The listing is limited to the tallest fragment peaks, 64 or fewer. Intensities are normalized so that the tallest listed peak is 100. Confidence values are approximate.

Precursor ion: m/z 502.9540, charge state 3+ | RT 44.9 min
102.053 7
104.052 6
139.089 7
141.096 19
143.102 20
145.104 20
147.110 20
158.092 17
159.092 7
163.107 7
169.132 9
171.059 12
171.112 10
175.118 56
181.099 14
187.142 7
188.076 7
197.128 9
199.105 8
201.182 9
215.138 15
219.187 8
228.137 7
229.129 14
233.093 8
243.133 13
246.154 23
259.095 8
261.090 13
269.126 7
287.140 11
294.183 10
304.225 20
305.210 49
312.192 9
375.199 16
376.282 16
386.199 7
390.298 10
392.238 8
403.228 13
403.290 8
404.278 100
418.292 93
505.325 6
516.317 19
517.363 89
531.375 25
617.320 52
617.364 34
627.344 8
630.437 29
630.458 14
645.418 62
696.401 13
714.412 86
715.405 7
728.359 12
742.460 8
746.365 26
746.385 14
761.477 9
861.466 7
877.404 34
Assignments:
175.118 y1+
246.154 y2+
375.199 y3+
617.320 y5+
746.365 y6+
877.404 y7+
404.278 b1+
517.363 b2+
630.458 b3+
761.477 b4+
158.092 y1-NH3+
229.129 y2-NH3+
728.359 y6-H2O+
376.282 a1+
104.052 imm M
305.210 intact tag
Suggested sequence: [iTRAQ8plex]-VLLMELEEAR
Confidence: 0.99
Other contenders: none in contention
Modifications: an iTRAQ 8-plex tag on the N-terminus | Formula: C59[13C]7H115N16[15N]O20S | Mass error: -1.9 ppm | Explained intensity: 40% | Bond coverage: 8 of 9 | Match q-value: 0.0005 | Protein's organism: Mus musculus | Observed mass: 1505.840 Da | Residues whose order the peaks leave open: L6-E7

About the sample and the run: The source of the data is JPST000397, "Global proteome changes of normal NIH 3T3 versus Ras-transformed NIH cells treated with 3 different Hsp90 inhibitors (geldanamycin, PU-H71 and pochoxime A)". The material is from Mus musculus. Proteolysis: trypsin. Acquisition instrument: TripleTOF 5600.